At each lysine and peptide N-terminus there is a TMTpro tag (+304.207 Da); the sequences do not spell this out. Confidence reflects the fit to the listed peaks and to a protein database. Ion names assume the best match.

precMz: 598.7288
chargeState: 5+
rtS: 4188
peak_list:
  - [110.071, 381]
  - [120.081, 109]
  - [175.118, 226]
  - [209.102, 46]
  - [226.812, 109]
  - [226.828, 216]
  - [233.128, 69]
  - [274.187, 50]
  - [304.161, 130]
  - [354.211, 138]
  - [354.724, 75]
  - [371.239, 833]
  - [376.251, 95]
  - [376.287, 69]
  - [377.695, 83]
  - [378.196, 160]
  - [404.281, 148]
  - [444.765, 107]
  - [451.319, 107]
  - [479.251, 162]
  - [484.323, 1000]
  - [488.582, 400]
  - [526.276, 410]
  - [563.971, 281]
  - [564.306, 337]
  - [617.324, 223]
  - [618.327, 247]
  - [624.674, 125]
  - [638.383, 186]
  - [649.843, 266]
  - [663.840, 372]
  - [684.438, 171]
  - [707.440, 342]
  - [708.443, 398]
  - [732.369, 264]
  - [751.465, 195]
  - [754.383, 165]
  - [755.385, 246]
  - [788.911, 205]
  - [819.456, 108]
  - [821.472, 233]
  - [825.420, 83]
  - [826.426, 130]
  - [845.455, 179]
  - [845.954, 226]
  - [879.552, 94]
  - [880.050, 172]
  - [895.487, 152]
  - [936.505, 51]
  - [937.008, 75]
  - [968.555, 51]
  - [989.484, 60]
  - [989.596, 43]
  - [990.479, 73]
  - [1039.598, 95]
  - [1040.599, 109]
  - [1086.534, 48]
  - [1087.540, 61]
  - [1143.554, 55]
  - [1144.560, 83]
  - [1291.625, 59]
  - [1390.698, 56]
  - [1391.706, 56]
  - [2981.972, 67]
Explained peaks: y1 175.118, y2 274.187, y3 371.239, y4 484.323, y6 684.438, b3 638.383, b4 751.465, b5 2+ 444.765, b9 2+ 663.840, b10 2+ 732.369, b10 3+ 488.582, b11 2+ 788.911, b11 3+ 526.276, b12 2+ 845.455, b12 3+ 563.971, y3-NH3 354.211, b14-H2O 2+ 936.505, immonium H 110.071, b12 3+ isotope 564.306, b12 2+ isotope 845.954, b14-H2O 2+ isotope 937.008
Best hit: YGLIHEDGHHLLVTSGTGNSILPVR [0.99]
Modifications: only the fixed ones; Monoisotopic mass: 2988.6106 Da; Precursor error: -1.0 ppm; Share of listed intensity explained: 53%; Backbone bonds with an ion: 12 of 24; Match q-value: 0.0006; Taxon: Bdellovibrio bacteriovorus; Order not fixed by the main ion series: Y1-L3, E6-H9, V13-N19, S20-I21
Looks chimeric with: VVFGPYAHALEER, charge 3, m/z 598.00; its peaks: y2 304.161, y5 617.324, b4 707.440, y6 754.383, y7 825.420

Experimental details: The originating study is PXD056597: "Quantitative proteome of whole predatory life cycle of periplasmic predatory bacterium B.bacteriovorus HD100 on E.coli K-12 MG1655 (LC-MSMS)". In terms of species, the sample is from Bdellovibrio bacteriovorus HD100. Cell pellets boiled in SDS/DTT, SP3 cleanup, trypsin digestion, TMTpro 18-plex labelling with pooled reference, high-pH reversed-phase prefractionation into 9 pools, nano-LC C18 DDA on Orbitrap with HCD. The sample: strain: HD100 and K-12 MG1655; material: cell pellet; genotype: wild type; medium: Ca/HEPES buffer. Proteolytic enzyme: trypsin. Tandem mass spectra were obtained on Orbitrap Fusion Lumos.